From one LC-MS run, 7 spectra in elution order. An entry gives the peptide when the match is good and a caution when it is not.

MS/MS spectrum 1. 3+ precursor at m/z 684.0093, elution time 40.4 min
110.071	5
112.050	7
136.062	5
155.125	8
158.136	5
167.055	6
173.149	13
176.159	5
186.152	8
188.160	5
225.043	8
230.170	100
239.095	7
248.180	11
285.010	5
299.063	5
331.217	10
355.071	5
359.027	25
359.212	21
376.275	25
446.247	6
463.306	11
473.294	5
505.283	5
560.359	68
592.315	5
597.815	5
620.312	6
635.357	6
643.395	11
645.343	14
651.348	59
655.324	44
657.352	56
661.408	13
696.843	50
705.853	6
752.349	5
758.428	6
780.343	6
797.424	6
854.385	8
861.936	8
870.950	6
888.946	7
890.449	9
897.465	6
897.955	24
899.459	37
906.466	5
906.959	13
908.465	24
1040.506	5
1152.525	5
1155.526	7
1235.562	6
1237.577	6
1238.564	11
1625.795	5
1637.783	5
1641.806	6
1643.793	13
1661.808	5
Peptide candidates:
1) (+229.16)-ESSSC(+57.02)GK(+229.16)DT(+79.97)PSK(+229.16) - 0.98
Formula: C73[13C]12H144N18[15N]3O32PS
Monoisotopic mass: 2049.0058 Da
Bonds covered: 9 of 11
Order not shown by the fragments: G6-K7
Annotated peaks: [(376.275, "y1"), (463.306, "y2"), (560.359, "y3"), (359.212, "b1"), (446.247, "b2"), (620.312, "b4"), (780.343, "b5"), (597.815, "b7^2"), (655.324, "b8^2"), (643.395, "y4-H3PO4"), (758.428, "y5-H3PO4"), (797.424, "y11-H3PO4^2"), (696.843, "b9-H3PO4^2"), (331.217, "a1"), (505.283, "a3"), (592.315, "a4"), (651.348, "parent-H3PO4^3"), (230.170, "whole tag")]

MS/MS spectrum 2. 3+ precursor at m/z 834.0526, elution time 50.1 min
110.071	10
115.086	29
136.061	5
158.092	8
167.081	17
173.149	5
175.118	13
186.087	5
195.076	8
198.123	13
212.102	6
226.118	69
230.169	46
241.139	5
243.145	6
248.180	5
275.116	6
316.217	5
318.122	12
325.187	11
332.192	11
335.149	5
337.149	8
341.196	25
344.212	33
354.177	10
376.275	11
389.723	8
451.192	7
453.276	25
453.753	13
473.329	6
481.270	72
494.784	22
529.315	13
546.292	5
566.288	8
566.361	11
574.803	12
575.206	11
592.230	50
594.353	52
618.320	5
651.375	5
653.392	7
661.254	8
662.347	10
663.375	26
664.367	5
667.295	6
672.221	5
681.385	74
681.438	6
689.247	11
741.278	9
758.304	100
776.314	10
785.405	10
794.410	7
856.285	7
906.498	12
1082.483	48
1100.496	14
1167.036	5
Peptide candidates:
1) (+229.16)-NHLSPQQGGATPQVPS(+79.97)PC(+57.02)C(+57.02)R - 0.95
Formula: C97[13C]4H164N32[15N]O35PS2
Monoisotopic mass: 2499.1351 Da
Bonds covered: 12 of 19
Order not shown by the fragments: Q7-G8, A10-V14, P15-S16, P17-C18
Annotated peaks: [(175.118, "y1"), (335.149, "y2"), (592.230, "y4"), (856.285, "y6"), (344.212, "b1"), (481.270, "b2"), (241.139, "b2^2"), (594.353, "b3"), (681.385, "b4"), (341.196, "b4^2"), (389.723, "b5^2"), (906.498, "b6"), (453.753, "b6^2"), (546.292, "b8^2"), (574.803, "b9^2"), (158.092, "y1-NH3"), (318.122, "y2-NH3"), (575.206, "y4-NH3"), (661.254, "y5-H3PO4"), (758.304, "y6-H3PO4"), (1082.483, "y9-H3PO4"), (663.375, "b4-H2O"), (332.192, "b4-H2O^2"), (566.288, "b9-NH3^2"), (316.217, "a1"), (453.276, "a2"), (566.361, "a3"), (653.392, "a4"), (186.087, "internal QG"), (198.123, "internal PQ-CO"), (226.118, "internal PQ"), (325.187, "internal PQV"), (354.177, "internal PQQ"), (110.071, "immonium H"), (230.169, "whole tag")]

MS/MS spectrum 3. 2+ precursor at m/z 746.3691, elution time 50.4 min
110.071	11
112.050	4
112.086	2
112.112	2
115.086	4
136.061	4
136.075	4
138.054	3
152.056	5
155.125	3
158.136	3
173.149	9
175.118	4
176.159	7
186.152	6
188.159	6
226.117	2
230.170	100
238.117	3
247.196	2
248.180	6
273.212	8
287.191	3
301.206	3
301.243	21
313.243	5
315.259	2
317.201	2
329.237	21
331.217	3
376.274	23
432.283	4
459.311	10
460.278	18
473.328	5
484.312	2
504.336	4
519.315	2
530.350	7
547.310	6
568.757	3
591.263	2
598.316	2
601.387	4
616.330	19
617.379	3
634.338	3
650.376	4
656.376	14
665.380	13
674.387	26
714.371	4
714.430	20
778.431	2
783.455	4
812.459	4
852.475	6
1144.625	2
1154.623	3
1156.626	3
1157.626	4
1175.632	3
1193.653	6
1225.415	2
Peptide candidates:
1) (+229.16)-VMSS(+79.97)PSAM(+15.99)K(+229.16) - 0.90
2) (+229.16)-VMSSPS(+79.97)AM(+15.99)K(+229.16) - 0.05
These differ only in where the modification sits.
Formula: C54[13C]8H109N12[15N]2O21PS2
Monoisotopic mass: 1490.7280 Da
Bonds covered: 5 of 8
Order not shown by the fragments: P5-M8
Annotated peaks (first sequence): [(376.274, "y1"), (778.431, "y5"), (329.237, "b1"), (460.278, "b2"), (547.310, "b3"), (459.311, "y2-CH4SO"), (530.350, "y3-CH4SO"), (617.379, "y4-CH4SO"), (714.430, "y5-CH4SO"), (616.330, "b4-H3PO4"), (301.243, "a1"), (432.283, "a2"), (519.315, "a3"), (714.371, "parent-CH4SO^2"), (230.170, "whole tag")]

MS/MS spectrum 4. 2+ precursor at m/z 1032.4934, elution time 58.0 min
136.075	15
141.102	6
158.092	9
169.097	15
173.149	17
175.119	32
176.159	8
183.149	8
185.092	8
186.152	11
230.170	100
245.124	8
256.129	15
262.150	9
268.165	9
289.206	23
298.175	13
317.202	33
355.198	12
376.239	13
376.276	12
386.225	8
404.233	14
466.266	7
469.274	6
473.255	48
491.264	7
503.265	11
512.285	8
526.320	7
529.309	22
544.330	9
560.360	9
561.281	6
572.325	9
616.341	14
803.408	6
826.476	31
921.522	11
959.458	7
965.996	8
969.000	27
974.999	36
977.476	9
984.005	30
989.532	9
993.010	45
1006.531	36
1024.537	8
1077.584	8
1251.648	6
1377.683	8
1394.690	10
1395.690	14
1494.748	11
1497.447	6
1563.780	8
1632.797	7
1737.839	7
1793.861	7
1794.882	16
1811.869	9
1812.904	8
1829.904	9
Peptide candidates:
1) (+229.16)-SSS(+79.97)VGSSSSYPISPAVSR - 0.65
2) (+229.16)-SSSVGS(+79.97)SSSYPISPAVSR - 0.20
3) (+229.16)-SSSVGSS(+79.97)SSYPISPAVSR - 0.10
These differ only in where the modification sits.
Annotated peaks (first sequence): [(175.119, "y1"), (262.150, "y2"), (529.309, "y5"), (616.341, "y6"), (826.476, "y8"), (989.532, "y9"), (1394.690, "y14"), (317.202, "b1"), (404.233, "b2"), (158.092, "y1-NH3"), (245.124, "y2-NH3"), (512.285, "y5-NH3"), (386.225, "b2-H2O"), (473.255, "b3-H3PO4"), (572.325, "b4-H3PO4"), (803.408, "b7-H3PO4"), (977.476, "b9-H3PO4"), (289.206, "a1"), (376.239, "a2"), (256.129, "internal SPA"), (268.165, "internal PAV"), (298.175, "internal PIS"), (355.198, "internal SPAV"), (466.266, "internal PISPA"), (136.075, "immonium Y"), (230.170, "whole tag"), (1395.690, "y14 iso1")]

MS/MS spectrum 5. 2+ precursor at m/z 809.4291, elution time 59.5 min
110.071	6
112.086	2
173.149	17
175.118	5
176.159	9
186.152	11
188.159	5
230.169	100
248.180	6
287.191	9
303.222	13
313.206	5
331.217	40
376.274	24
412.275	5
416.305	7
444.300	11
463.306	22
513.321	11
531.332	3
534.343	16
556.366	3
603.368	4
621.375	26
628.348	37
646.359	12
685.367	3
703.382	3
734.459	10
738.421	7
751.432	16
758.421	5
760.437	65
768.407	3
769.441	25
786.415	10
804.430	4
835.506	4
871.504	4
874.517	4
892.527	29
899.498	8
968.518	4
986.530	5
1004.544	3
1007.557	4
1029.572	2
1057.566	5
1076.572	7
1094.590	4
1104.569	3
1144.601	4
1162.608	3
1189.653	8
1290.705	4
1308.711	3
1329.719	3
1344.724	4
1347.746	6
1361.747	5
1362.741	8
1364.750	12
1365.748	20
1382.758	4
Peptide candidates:
1) (+229.16)-TIS(+79.97)DGTISASK(+229.16) - 0.85
2) (+229.16)-TISDGT(+79.97)ISASK(+229.16) - 0.10
These differ only in where the modification sits.
Formula: C60[13C]8H119N14[15N]2O26P
Monoisotopic mass: 1616.8428 Da
Bonds covered: 10 of 10
Order not shown by the fragments: none
Annotated peaks (first sequence): [(376.274, "y1"), (463.306, "y2"), (534.343, "y3"), (621.375, "y4"), (734.459, "y5"), (835.506, "y6"), (892.527, "y7"), (1007.557, "y8"), (331.217, "b1"), (444.300, "b2"), (603.368, "y4-H2O"), (874.517, "y7-H2O"), (1076.572, "y9-H3PO4"), (1189.653, "y10-H3PO4"), (513.321, "b3-H3PO4"), (628.348, "b4-H3PO4"), (685.367, "b5-H3PO4"), (786.415, "b6-H3PO4"), (899.498, "b7-H3PO4"), (986.530, "b8-H3PO4"), (1057.566, "b9-H3PO4"), (1144.601, "b10-H3PO4"), (303.222, "a1"), (416.305, "a2"), (760.437, "parent-H3PO4^2"), (230.169, "whole tag")]

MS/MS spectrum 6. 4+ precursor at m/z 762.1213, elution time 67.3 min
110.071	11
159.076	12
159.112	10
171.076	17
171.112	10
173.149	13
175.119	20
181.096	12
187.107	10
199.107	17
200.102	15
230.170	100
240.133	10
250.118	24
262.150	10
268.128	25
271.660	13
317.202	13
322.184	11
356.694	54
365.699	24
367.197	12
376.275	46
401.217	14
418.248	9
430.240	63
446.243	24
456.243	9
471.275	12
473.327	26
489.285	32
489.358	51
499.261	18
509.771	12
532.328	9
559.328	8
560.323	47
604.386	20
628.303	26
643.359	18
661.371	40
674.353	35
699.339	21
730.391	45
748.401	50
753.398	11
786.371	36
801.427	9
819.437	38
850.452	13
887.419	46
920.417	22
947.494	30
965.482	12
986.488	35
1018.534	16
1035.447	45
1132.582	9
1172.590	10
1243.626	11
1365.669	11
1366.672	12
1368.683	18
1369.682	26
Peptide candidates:
1) (+229.16)-GTTATSAQANSTPTSVASVVTSAES(+79.97)PASR - 0.99
Formula: C118[13C]4H207N35[15N]O52P
Monoisotopic mass: 3044.4502 Da
Bonds covered: 11 of 28
Order not shown by the fragments: G1-T3, S11-S25, P26-A27
Annotated peaks: [(175.119, "y1"), (262.150, "y2"), (430.240, "y4"), (489.285, "b3"), (560.323, "b4"), (661.371, "b5"), (748.401, "b6"), (819.437, "b7"), (947.494, "b8"), (1018.534, "b9"), (1132.582, "b10"), (499.261, "y5-H3PO4"), (628.303, "y6-H3PO4"), (699.339, "y7-H3PO4"), (786.371, "y8-H3PO4"), (887.419, "y9-H3PO4"), (986.488, "y10-H3PO4"), (1172.590, "y12-H3PO4"), (1243.626, "y13-H3PO4"), (965.482, "y20-H3PO4^2"), (471.275, "b3-H2O"), (643.359, "b5-H2O"), (730.391, "b6-H2O"), (801.427, "b7-H2O"), (532.328, "a4"), (159.076, "internal SA"), (159.112, "internal SV-CO"), (171.112, "internal VA"), (181.096, "internal TP-H2O"), (187.107, "internal SV"), (199.107, "internal TP"), (200.102, "internal AQ"), (456.243, "internal PTSVA"), (230.170, "whole tag")]

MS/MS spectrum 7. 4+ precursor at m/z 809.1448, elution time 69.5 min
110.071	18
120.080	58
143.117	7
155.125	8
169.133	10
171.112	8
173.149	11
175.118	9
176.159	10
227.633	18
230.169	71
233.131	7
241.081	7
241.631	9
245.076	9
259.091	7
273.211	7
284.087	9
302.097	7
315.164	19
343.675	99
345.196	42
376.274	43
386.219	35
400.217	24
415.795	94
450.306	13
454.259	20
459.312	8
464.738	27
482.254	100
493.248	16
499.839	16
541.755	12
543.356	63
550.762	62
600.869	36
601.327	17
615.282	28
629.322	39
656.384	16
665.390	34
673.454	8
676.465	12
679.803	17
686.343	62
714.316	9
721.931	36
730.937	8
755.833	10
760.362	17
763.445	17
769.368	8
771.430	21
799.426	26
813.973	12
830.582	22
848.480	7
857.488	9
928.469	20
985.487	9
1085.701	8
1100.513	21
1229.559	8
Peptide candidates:
1) (+229.16)-DHFGLEGDEESTM(+15.99)LEDSVS(+79.97)PK(+229.16)K(+229.16) - 0.98
Formula: C127[13C]12H221N29[15N]3O51PS
Monoisotopic mass: 3232.5455 Da
Bonds covered: 12 of 21
Order not shown by the fragments: S11-S19, P20-K21
Annotated peaks: [(376.274, "y1"), (830.582, "y3"), (415.795, "y3^2"), (769.368, "y16^3"), (345.196, "b1"), (482.254, "b2"), (241.631, "b2^2"), (629.322, "b3"), (315.164, "b3^2"), (686.343, "b4"), (343.675, "b4^2"), (799.426, "b5"), (400.217, "b5^2"), (928.469, "b6"), (464.738, "b6^2"), (985.487, "b7"), (493.248, "b7^2"), (1100.513, "b8"), (550.762, "b8^2"), (1229.559, "b9"), (615.282, "b9^2"), (679.803, "b10^2"), (450.306, "y4-H3PO4^2"), (499.839, "y5-H3PO4^2"), (1085.701, "y6-H3PO4"), (543.356, "y6-H3PO4^2"), (600.869, "y7-H3PO4^2"), (665.390, "y8-H3PO4^2"), (721.931, "y9-H3PO4^2"), (541.755, "b8-H2O^2"), (714.316, "b11-H2O^2"), (454.259, "a2"), (601.327, "a3"), (771.430, "a5"), (143.117, "internal GL-CO"), (171.112, "internal GL"), (241.081, "internal EE-H2O"), (245.076, "internal DE"), (259.091, "internal EE"), (284.087, "internal EGD-H2O"), (302.097, "internal EGD"), (110.071, "immonium H"), (120.080, "immonium F"), (230.169, "whole tag")]

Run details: Material from Homo sapiens was analysed. Protease used: trypsin. Instrument for these spectra: Q Exactive.